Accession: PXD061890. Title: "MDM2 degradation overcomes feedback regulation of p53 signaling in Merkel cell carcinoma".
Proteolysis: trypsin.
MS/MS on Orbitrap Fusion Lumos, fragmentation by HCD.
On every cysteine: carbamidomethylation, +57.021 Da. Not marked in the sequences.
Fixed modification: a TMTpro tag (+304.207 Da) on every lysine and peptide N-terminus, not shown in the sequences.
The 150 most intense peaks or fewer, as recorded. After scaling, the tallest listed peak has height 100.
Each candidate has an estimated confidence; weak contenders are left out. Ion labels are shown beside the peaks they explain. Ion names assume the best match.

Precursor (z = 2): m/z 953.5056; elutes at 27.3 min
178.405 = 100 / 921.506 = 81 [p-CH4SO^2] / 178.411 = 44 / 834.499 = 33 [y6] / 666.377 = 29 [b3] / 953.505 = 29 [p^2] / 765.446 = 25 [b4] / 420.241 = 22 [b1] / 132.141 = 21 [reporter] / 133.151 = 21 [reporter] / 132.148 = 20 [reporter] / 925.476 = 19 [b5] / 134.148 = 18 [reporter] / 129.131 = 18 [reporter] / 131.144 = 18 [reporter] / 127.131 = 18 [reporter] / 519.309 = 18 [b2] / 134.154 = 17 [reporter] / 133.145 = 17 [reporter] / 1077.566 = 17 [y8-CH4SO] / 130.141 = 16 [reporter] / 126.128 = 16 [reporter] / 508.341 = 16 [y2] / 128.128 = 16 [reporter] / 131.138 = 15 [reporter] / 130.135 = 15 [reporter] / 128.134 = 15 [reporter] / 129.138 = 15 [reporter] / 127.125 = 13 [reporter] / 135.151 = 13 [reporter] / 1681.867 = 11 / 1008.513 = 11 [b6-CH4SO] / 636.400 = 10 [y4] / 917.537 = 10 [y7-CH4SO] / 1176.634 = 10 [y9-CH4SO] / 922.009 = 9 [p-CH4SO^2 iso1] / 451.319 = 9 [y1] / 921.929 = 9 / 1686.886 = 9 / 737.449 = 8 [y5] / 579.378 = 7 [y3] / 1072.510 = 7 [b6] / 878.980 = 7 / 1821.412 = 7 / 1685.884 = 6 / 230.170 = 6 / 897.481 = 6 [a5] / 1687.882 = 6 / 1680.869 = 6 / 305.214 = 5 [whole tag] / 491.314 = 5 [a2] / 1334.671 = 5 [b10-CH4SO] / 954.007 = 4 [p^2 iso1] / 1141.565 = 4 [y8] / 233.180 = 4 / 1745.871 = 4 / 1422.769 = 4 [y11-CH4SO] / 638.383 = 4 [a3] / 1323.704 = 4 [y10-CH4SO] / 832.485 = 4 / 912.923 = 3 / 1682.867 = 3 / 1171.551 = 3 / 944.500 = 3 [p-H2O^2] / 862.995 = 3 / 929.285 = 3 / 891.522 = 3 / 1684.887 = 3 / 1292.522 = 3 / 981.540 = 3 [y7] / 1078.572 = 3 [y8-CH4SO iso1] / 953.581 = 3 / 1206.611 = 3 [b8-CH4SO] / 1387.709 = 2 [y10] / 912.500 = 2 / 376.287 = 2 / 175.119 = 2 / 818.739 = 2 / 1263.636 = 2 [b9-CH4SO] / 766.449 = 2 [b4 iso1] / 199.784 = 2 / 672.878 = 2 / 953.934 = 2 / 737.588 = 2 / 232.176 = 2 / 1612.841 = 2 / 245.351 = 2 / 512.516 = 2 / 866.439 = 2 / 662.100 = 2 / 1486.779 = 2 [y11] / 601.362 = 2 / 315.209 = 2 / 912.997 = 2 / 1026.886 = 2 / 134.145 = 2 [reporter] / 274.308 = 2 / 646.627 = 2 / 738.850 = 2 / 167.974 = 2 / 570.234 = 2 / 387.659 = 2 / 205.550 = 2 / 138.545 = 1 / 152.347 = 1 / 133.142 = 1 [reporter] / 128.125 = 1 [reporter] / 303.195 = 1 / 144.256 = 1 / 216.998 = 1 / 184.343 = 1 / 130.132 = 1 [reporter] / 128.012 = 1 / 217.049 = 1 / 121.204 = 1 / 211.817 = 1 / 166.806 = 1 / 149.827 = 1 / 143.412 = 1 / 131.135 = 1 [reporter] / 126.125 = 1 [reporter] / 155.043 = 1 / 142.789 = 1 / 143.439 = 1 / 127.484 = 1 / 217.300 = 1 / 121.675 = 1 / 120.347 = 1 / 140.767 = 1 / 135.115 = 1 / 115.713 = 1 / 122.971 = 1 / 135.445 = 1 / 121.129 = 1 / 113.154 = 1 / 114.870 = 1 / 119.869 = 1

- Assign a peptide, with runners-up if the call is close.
  #1 DVFVCM(+15.99)PTGAGK [very high, 99%]

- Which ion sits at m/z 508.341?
  The ion at m/z 508.341 is y2, corresponding to the last 2 residues (GK), charge 1+.